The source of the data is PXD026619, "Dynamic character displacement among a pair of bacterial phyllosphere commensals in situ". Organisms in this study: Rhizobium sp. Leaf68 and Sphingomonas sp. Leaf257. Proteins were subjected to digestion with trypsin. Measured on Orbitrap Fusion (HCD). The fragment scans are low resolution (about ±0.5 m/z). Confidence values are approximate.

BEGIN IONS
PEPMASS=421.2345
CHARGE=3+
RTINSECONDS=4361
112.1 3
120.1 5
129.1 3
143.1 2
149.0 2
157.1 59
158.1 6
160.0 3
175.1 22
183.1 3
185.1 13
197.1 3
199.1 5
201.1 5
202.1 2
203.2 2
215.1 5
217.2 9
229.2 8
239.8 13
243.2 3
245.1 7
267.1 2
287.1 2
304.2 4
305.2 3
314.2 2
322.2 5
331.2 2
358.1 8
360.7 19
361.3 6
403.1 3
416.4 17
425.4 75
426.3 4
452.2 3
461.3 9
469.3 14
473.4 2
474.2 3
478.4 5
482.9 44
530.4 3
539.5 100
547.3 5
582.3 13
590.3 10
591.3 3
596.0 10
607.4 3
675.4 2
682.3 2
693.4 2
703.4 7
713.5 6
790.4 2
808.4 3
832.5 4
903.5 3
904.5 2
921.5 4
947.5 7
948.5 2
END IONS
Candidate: ALLDELEFRR [99%]
Mods: none
Precursor mass error: -0.8 ppm
Intensity explained: 67%
Order taken from the database: none
Assignments: 539.5 is y8 2+, 425.4 is y6 2+, 157.1 is a2 or y1-H2O, 482.9 is y7 2+, 175.1 is y1, 360.7 is y5 2+, 416.4 is y6-H2O 2+, 185.1 is b2, 239.8 is y3 2+, 590.3 is y4-NH3, 596.0 is y9 2+, 461.3 is y3-NH3, 478.4 is y3, 120.1 is imm(F), 607.4 is y4, 591.3 is y4-NH3 isotope, 314.2 is y2-NH3, 331.2 is y2